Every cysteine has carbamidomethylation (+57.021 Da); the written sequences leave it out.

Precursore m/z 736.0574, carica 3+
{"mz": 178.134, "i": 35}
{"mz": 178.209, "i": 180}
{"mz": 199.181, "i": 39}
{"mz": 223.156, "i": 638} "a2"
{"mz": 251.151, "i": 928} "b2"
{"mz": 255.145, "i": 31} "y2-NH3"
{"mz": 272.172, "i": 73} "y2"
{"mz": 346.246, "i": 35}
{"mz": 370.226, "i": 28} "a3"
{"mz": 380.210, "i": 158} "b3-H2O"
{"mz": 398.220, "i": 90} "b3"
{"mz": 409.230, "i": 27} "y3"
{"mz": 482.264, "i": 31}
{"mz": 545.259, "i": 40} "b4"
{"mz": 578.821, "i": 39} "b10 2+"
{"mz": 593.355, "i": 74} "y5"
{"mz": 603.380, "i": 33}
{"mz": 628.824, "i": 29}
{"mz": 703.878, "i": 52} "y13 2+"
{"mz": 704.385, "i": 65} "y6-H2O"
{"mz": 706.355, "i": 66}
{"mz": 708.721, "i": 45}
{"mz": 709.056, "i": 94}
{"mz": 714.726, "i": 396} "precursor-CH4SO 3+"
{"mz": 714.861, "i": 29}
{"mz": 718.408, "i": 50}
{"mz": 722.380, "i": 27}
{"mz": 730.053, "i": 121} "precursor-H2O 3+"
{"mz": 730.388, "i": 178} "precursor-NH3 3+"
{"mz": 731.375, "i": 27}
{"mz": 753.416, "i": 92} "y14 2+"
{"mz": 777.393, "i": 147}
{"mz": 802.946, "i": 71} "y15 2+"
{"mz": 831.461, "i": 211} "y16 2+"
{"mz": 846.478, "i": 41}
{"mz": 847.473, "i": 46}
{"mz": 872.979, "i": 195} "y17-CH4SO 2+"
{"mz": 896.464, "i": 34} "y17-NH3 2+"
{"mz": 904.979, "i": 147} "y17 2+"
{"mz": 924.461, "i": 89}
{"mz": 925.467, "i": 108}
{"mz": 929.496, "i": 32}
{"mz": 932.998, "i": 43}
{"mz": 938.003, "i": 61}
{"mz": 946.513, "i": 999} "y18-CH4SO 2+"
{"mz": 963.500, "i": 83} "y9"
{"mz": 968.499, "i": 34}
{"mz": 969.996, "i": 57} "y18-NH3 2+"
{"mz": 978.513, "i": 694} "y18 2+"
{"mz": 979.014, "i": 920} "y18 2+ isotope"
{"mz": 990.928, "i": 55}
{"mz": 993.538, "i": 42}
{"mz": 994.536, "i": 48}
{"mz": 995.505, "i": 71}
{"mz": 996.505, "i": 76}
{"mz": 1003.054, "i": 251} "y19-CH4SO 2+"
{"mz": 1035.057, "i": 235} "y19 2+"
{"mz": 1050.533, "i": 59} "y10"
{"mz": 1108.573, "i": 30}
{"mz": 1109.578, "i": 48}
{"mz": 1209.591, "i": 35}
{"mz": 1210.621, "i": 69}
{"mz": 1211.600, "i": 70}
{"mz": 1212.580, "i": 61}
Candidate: HLFM[+15.9949]GVVSLRSPSGEALHPR
Estimated confidence: 0.99
Close rivals: -
PTMs: oxidation on M4 | Elemental formula: C97H156N30O27S | Calculated monoisotopic mass: 2205.1477 Da | Backbone bonds with an ion: 12 of 19 | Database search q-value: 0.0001 | Order not shown by the fragments: S8-R10, P12-E15, A16-L17, P19-R20

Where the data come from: Species of origin: Macaca mulatta. Recorded for this sample: material: depleted plasma; health: cortical injury of primary motor cortex; time: 14 days after injury (before second infusion). Protease for the digest: trypsin. Note that the data were acquired on Orbitrap Fusion Lumos with HCD fragmentation.